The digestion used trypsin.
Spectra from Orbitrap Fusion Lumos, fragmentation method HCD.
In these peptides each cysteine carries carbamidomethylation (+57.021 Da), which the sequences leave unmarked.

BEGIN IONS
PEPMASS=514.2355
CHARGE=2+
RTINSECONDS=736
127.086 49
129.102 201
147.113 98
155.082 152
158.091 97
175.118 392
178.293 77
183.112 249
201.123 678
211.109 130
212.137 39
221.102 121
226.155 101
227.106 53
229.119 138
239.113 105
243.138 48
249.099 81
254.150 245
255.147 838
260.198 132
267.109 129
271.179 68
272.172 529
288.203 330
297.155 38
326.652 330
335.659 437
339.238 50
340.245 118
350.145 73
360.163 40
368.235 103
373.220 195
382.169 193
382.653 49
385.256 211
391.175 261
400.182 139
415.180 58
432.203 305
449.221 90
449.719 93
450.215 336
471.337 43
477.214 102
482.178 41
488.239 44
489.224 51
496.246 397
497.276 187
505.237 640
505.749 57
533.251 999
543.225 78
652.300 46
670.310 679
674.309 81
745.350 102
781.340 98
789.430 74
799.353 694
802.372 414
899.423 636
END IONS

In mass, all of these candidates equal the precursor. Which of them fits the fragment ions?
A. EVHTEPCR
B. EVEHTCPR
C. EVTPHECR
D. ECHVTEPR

B; EVEHTCPR. Matches (b and y ions) = 6 for A, 10 for B, 5 for C and 3 for D.

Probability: 99%
Fragment annotation: 158.091 -> y1-NH3, 175.118 -> y1, 201.123 -> a2, 211.109 -> b2-H2O, 221.102 -> internal-HT-H2O, 229.119 -> b2, 239.113 -> internal-HT, 249.099 -> internal-EH-H2O, 255.147 -> y2-NH3, 267.109 -> internal-EH, 272.172 -> y2, 326.652 -> y5-H2O++, 335.659 -> y5++, 391.175 -> y6-H2O++, 400.182 -> y6++, 415.180 -> y3-NH3, 432.203 -> y3, 449.719 -> y7++, 477.214 -> b4-H2O, 533.251 -> y4, 652.300 -> y5-H2O, 670.310 -> y5, 781.340 -> y6-H2O, 799.353 -> y6
Further peaks fit a co-eluting peptide: KPGAGEDTPR (2+), giving 226.155 -> b2, 373.220 -> y3, 674.309 -> y6, 745.350 -> y7, 802.372 -> y8, 899.423 -> y9